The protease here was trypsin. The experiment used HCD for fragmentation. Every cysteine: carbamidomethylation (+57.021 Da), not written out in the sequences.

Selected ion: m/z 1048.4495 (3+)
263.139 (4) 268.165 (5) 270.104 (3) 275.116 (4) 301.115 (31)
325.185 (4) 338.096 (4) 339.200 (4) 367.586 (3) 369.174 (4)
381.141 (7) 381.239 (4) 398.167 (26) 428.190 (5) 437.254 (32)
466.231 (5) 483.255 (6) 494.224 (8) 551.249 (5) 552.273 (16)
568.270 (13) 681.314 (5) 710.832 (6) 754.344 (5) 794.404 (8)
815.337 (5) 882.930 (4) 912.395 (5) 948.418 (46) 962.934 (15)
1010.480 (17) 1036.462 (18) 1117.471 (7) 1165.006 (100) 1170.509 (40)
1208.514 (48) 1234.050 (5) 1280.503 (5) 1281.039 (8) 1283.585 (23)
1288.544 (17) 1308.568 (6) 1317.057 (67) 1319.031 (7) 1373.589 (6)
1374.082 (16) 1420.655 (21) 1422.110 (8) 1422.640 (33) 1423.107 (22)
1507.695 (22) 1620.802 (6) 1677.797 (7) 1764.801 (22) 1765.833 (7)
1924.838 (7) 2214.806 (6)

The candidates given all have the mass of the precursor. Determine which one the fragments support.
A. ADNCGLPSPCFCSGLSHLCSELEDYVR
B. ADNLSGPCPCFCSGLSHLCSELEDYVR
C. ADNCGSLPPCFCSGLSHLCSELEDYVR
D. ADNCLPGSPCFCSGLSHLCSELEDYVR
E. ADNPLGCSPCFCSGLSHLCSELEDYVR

Choice E (ADNPLGCSPCFCSGLSHLCSELEDYVR).

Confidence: 99%
Ions assigned: 1165.006 y19 2+ | 1317.057 y22 2+ | 1208.514 y20 2+ | 948.418 y24 3+ | 1170.509 y9 | 437.254 y3 | 301.115 b3 | 398.167 b4 | 1283.585 y10 | 1507.695 y12 | 1764.801 y15 | 1420.655 y11 | 1036.462 y17 2+ | 1288.544 y21 2+ | 1010.480 y8 | 1374.082 y23 2+ M+1 | 552.273 y4 | 962.934 y16 2+ | 568.270 b6 | 1422.110 y24 2+ | 494.224 b5-NH3 | 794.404 y6 | 1677.797 y14 | 381.141 b4-NH3 | 1924.838 y16 | 1373.589 y23 2+ | 710.832 y11 2+ | 815.337 b8 | 912.395 b9 | 681.314 y5 | 551.249 b6-NH3 | 754.344 y12 2+ | 268.165 internal-PLG | 325.185 internal-NPL | 882.930 y15 2+ | 263.139 internal-YV